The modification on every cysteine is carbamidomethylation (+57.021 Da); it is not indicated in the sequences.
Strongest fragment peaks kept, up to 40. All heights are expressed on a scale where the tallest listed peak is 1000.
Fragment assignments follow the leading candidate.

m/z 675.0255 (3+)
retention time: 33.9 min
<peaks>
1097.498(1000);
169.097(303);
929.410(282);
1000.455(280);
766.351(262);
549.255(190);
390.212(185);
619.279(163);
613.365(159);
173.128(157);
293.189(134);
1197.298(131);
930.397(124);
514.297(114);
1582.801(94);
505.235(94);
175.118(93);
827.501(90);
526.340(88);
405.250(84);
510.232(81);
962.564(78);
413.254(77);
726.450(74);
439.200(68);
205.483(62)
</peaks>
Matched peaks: 175.118 [y1], 390.212 [y3], 505.235 [y4], 619.279 [y5], 766.351 [y6], 929.410 [y7], 1000.455 [y8], 1097.498 [y9], 549.255 [y9 2+], 514.297 [b5], 613.365 [b6], 726.450 [b7], 827.501 [b8], 405.250 [b8-H2O 2+], 173.128 [a2], 169.097 [PA internal]
Match: SIKNAVITVPAYFNDSQR
Est. probability: 0.99
Mods: none
Elemental formula: C90H143N25O28
Theoretical neutral mass: 2022.0534 Da
Matched intensity: 79%
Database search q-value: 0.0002
Neutral mass: 2022.055 Da

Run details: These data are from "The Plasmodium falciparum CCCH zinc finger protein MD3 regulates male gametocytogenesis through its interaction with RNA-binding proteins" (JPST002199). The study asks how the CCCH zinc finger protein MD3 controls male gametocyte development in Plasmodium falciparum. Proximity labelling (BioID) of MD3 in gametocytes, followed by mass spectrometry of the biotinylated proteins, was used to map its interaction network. Experimental condition: organism: Plasmodium falciparum. The peptides come from proteins digested with trypsin. Ions fragmented via HCD.